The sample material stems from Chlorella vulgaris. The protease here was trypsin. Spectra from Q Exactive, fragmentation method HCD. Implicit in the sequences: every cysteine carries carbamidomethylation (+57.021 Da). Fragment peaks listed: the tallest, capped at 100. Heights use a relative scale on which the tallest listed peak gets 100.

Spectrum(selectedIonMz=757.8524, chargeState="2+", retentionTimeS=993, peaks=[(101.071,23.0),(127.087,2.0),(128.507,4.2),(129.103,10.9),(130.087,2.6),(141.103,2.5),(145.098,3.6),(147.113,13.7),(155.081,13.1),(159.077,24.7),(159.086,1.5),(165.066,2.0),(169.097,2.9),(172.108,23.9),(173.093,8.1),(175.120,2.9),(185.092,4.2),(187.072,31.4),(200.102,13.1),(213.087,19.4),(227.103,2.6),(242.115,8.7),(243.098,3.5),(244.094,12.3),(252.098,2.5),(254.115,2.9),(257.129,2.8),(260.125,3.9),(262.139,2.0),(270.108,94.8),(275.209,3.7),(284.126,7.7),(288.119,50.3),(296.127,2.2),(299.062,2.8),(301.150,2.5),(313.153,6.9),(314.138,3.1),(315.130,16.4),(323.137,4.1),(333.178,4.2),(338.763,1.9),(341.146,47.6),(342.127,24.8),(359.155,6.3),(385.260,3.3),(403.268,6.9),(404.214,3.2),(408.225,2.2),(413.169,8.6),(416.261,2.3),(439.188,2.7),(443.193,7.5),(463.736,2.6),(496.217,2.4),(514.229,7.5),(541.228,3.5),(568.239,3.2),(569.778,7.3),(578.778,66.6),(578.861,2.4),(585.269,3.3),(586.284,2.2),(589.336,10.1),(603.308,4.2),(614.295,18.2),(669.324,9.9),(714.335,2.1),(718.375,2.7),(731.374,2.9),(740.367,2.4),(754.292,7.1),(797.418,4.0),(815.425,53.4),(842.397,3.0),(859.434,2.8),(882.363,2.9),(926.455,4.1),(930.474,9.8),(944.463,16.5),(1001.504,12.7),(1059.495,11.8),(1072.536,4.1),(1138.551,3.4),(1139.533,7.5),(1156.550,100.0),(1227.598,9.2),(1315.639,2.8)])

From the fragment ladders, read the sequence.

Precursor m/z 757.8524 at 2+ works out to 1513.690 Da neutral mass.

Beginning at water plus a proton (19.018), read the y ions from the C-terminus:
y1 147.113: +128.095 = K
y2 275.209: +128.096 = K
y3 403.268: +128.059 = Q
y? 589.336: +186.068 = tentatively W, or A + D, or E + G, order unknown
y? 718.375: +129.039 = E
y? 815.425: +97.050 = P
y? 944.463: +129.038 = E
y? 1059.495: +115.032 = D
y? 1156.550: +97.055 = P
y? 1227.598: +71.048 = A
Final y -> MH+: 287.10 = unidentified residues

b series, reading in from the N-terminus, initial value a proton (1.007):
b? 187.072: +186.065 = tentatively W, or A + D, or E + G, order unknown
b? 288.119: +101.047 = T
b? 359.155: +71.036 = A

Partial sequence: [gap 186.065]TAPDEPE[gap 186.068]QKK.

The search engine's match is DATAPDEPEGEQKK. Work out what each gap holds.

DA weighs 186.064, for the gap of 186.065.
GE weighs 186.064, for the gap of 186.068.
Its calculated mass is 1513.690 Da, and the precursor gives 1513.690.

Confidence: 99%
Labelled peaks:
ion	m/z
y1	147.11
y2	275.21
y3	403.27
y5	589.34
y6	718.38
y7	815.43
y8	944.46
y9	1059.50
y10	1156.55
y10²⁺	578.78
y11	1227.60
y11²⁺	614.30
b2	187.07
b3	288.12
b4	359.16
y1-H2O	129.10
y1-NH3	130.09
y7-H2O	797.42
y8-H2O	926.46
y8-H2O²⁺	463.74
y10-H2O	1138.55
y10-NH3	1139.53
y10-H2O²⁺	569.78
b3-H2O	270.11
b4-H2O	341.15
a2	159.08
a3	260.13
int AP-CO	141.10
int AT-CO	145.10
int AT-H2O	155.08
int AP	169.10
int AT	173.09
int PD-CO	185.09
int PD	213.09
int EP	227.10
int APD	284.13
int GEQ	315.13
int PDE	342.13
int APDE	413.17
int PEGEQ	541.23
int PEGEQK	669.32
immonium Q	101.07